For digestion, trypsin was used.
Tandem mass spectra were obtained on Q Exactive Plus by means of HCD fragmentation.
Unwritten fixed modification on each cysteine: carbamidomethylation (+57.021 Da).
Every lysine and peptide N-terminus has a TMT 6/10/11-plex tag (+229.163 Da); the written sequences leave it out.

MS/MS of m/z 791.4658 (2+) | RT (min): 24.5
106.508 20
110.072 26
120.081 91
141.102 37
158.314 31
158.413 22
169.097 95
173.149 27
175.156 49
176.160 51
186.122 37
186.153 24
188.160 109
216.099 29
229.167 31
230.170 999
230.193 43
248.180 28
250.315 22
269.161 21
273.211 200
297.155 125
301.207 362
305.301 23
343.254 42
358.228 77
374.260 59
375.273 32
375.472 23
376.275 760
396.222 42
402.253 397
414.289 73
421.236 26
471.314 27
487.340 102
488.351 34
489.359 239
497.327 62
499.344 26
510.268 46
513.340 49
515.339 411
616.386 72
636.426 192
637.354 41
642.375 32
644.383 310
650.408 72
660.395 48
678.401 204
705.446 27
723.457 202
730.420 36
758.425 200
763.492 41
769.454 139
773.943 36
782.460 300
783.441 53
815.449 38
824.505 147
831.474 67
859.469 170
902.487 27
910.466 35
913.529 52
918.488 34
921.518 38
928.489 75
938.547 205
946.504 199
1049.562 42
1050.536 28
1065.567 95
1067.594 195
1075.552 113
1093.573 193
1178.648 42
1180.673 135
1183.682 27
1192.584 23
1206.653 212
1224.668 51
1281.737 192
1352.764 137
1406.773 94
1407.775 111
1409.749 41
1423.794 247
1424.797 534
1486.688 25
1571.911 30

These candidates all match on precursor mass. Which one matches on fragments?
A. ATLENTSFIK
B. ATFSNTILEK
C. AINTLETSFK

ATLENTSFIK (A). Matched b and y ions: 18 for A, 6 for B and 5 for C.

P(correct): 0.99
Peak identities:
230.17  intact tag
376.28  y1
515.34  b3
402.25  b2
301.21  b1
644.38  b4
782.46  prec-H2O²⁺
489.36  y2
1206.65  b9
938.55  y6
723.46  y4
273.21  a1
758.43  b5
946.50  b7
1067.59  y7
1093.57  b8
1281.74  y9
636.43  y3
859.47  b6
824.51  y5
1180.67  y8
1075.55  b8-H2O
487.34  a3
120.08  imm. F
928.49  b7-H2O
616.39  a4
831.47  a6
497.33  b3-H2O
374.26  a2
921.52  y6-NH3
216.10  internal NT
705.45  y4-H2O